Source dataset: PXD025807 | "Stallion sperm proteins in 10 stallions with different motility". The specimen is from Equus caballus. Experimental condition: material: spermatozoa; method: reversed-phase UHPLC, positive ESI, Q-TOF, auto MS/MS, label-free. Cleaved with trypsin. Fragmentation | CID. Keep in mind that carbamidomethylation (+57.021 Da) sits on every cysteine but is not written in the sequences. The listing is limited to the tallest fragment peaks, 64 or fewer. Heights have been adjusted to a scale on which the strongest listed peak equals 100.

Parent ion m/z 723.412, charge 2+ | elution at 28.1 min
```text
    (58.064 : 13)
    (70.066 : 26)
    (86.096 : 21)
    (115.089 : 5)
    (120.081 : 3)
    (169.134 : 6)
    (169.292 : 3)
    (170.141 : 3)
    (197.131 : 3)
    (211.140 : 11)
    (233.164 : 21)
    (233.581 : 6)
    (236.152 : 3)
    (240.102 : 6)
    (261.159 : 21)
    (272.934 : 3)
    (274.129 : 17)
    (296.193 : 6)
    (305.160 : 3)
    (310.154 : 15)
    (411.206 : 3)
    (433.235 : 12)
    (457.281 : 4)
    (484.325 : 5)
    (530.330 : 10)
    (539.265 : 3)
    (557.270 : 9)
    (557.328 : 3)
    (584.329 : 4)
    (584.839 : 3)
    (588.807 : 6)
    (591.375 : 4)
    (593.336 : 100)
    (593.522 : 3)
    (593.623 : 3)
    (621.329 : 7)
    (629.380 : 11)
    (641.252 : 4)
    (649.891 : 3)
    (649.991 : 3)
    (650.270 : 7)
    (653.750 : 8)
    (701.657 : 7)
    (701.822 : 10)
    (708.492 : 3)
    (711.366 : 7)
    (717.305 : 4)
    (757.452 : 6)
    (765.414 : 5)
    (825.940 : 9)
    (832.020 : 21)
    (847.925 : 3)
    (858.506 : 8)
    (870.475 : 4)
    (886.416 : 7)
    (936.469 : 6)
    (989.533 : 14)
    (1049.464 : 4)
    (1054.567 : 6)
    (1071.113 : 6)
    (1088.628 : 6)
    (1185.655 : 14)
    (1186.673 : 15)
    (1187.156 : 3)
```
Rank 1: FLPVMTQVLLER
Certainty: firm
Theoretical neutral mass: 1444.8112 Da | Explained intensity: 45% | Bond coverage: 7 of 11 | Protein match: EF-hand calcium binding domain 2 (EFCAB2, F6ZHW5) | Observed mass: 1444.809 Da | Order taken from the database: Q7-V8, L9-R12
Matched peaks: y10^2 at 593.336, imm. P at 70.066, b2 at 261.159, imm. L/I at 86.096, a2 at 233.164, y8 at 989.533, y10 at 1185.655, y4 at 530.330, y7 at 858.506, y9 at 1088.628, y6 at 757.452, y10-H2O^2 at 584.329, b4 at 457.281, y11^2 at 649.891, imm. F at 120.081